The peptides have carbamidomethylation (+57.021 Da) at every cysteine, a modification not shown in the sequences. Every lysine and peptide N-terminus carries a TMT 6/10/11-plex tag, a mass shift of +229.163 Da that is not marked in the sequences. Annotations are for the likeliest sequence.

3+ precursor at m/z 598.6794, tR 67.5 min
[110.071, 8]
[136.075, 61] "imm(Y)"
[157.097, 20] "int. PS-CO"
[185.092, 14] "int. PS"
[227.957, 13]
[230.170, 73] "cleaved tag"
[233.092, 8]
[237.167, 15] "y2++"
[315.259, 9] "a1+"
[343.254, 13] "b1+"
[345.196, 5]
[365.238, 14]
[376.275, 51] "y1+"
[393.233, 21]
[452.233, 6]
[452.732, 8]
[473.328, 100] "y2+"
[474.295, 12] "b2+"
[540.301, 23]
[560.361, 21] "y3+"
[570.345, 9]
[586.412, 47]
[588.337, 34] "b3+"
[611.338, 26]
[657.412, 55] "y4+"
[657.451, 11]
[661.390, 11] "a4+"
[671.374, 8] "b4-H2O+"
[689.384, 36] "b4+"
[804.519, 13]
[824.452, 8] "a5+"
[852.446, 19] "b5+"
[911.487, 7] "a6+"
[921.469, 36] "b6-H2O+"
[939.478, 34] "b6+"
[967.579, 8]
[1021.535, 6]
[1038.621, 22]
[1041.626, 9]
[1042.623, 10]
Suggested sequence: IMNTYSVVPSPK
Assignment confidence: 99%
Molecular formula: C76[13C]8H138N16[15N]2O22S | Calculated mass: 1793.0163 Da

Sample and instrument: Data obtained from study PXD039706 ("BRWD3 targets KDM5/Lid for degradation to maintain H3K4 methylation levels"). Source organism: Drosophila melanogaster. Proteins were subjected to digestion with trypsin. Peptides were fragmented with HCD and the spectra were recorded on Orbitrap Fusion.